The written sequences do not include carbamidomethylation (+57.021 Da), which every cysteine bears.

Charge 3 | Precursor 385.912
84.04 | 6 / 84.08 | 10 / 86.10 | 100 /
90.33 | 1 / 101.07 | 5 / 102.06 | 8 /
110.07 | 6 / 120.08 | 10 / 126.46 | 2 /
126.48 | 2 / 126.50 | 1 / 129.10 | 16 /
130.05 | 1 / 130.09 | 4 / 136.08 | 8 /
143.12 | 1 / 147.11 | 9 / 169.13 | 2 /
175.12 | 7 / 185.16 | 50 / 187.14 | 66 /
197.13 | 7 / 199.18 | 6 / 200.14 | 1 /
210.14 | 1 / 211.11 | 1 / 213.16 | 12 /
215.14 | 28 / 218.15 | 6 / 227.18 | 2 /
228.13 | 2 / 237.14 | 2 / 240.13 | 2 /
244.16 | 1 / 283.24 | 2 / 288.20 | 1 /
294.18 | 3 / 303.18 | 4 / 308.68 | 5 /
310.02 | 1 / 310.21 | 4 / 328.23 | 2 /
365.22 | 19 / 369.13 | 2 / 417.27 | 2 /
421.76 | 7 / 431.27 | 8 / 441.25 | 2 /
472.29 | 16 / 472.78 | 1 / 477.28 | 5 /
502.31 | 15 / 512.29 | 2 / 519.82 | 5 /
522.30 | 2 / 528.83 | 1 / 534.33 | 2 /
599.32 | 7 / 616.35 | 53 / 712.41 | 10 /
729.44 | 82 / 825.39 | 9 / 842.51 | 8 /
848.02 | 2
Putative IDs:
- VLTIINAKQR | confident, 99%
PTMs: none; Molecular formula: C51H94N16O14; Calculated mass: 1154.7135 Da; Bond coverage: 9 of 9; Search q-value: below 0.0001; Source protein: 60S ribosomal protein L35 (SMACR_04365, A0A8S9A0P2); Location: 60-69; Protein's organism: Sordaria macrospora; Order not shown by the fragments: none
Assigned peaks:
K-NH3 immonium	84.08
L/I immonium	86.10
Q immonium	101.07
y1	175.12
a2	185.16
internal LT-CO	187.14
internal LT-H2O	197.13
internal II-CO	199.18
internal AK	200.14
b2	213.16
internal LT	215.14
internal II	227.18
internal IN	228.13
y2	303.18
y5^2	308.68
internal LTI-H2O	310.21
internal LTI	328.23
y6^2	365.22
y7^2	421.76
y3	431.27
y8^2	472.29
y4	502.31
y9-H2O^2	519.82
y9^2	528.83
y5-NH3	599.32
y5	616.35
y6-NH3	712.41
y6	729.44

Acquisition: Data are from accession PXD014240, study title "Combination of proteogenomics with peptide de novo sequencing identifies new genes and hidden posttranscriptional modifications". Taxonomy: Sordaria macrospora. Experimental condition: strain: R19027 (wild type); genotype: wild type; genome: PRJNA391581; material: mycelium; time: 7 days; medium: BMM liquid medium; method: trypsin digestion, pH 8. The protease here was trypsin.